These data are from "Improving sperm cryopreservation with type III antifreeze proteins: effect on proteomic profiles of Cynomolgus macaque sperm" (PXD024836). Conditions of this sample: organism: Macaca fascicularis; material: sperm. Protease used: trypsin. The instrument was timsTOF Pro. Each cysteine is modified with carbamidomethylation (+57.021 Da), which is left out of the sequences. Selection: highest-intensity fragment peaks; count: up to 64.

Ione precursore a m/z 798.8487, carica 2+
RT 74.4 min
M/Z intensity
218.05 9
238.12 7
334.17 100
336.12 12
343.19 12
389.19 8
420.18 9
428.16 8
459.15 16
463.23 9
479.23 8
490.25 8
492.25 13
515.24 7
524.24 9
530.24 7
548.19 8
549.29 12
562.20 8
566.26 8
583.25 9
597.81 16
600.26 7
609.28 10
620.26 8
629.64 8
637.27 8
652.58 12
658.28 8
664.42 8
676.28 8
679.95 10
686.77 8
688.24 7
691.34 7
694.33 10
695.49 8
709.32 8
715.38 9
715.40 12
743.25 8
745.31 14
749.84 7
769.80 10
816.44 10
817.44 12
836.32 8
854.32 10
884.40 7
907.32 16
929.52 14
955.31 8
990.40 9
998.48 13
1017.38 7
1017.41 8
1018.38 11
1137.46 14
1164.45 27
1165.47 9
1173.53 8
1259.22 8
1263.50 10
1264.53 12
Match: EVGTSYGCYFVPAF
Est. probability: 70%
Assignments: 334.17: y3, 637.27: b6, 1017.41: b9, 1164.45: b10, 676.28: b7-H2O, 836.32: b8-H2O